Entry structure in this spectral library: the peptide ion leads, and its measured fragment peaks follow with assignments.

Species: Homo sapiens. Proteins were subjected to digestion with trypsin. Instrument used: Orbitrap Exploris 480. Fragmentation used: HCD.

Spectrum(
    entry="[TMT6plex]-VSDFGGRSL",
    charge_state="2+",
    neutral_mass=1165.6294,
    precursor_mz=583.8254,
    mzs=[112.088,115.051,115.087,120.081,132.103,172.109,173.130,173.150,176.161,186.154,188.161,197.104,201.124,219.135,230.171,245.126,248.182,254.126,301.245,329.240,358.210,368.200,401.195,416.273,418.222,459.315,460.764,474.761,483.766,489.280,504.280,518.277,523.265,527.283,528.337,531.300,568.819,574.820,618.339,619.323,636.350,650.374,678.370,725.324,735.391,751.377,764.418,792.414,796.501,809.441,824.394,838.409,895.428,896.431,898.441,903.492,931.488,937.479,991.494,994.501,1008.515,1009.515,1011.526,1018.522],
    intensities=[6,2,7,9,7,3,4,4,3,3,3,5,2,13,47,2,4,8,15,14,5,2,5,5,3,4,4,16,16,3,6,6,13,100,3,61,2,7,2,3,62,2,11,4,14,5,2,13,2,10,2,22,2,6,5,4,12,9,5,6,11,30,26,3],
    ion=["R-NH3 immonium","int. GG","","F immonium","y1","","","","","","","","y2-H2O","y2","whole tag","","","","a1","b1","y3-NH3","","","b2","int. FGGR","","","b7 2+","","y5","","b8 2+","","","","b3","","precursor-H2O 2+","y6-H2O","y6-NH3","y6","a4","b4","","b5","y7","a6","b6","","","","y8","","","","","b7-NH3","","","","","","","b8-NH3"]
)
Confidence: confident, 99%